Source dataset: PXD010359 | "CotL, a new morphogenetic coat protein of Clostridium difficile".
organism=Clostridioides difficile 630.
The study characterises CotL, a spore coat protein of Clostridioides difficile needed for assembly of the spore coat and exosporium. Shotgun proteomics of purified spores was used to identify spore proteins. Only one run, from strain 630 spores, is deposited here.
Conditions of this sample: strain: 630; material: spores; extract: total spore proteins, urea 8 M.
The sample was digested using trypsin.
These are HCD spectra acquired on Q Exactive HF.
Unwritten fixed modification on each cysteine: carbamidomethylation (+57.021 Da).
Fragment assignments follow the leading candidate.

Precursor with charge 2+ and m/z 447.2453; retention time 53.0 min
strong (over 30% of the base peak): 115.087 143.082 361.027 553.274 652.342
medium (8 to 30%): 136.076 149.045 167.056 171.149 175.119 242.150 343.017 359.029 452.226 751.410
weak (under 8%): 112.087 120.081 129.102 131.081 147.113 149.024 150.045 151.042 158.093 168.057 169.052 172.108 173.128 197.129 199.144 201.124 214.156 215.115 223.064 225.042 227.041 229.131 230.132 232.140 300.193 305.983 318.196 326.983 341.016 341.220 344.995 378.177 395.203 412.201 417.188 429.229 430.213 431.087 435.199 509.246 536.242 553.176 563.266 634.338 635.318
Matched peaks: 175.119 y1, 232.140 y2, 395.203 y3, 452.226 y4, 553.274 y5, 652.342 y6, 751.410 y7, 143.082 b1, 242.150 b2, 341.220 b3, 158.093 y1-NH3, 215.115 y2-NH3, 378.177 y3-NH3, 435.199 y4-NH3, 536.242 y5-NH3, 634.338 y6-H2O, 635.318 y6-NH3, 115.087 a1, 214.156 a2, 171.149 int. VV-CO, 173.128 int. VT-CO, 199.144 int. VV, 201.124 int. VT, 300.193 int. VVT, 112.087 R-NH3 immonium, 136.076 Y immonium
Possible peptides: {"[+43.0058]-VVVTGYGR": "90%"}
Modifications: carbamylation on the N-terminus
Monoisotopic mass: 892.4767 Da
Precursor error: -0.7 ppm
Intensity explained: 58%
Bonds covered: 7 of 7
Protein: 2-hydroxyisocaproyl-CoA dehydratase activator (hadI, Q5U925)
Location: 60-67
Order not fixed by the main ion series: none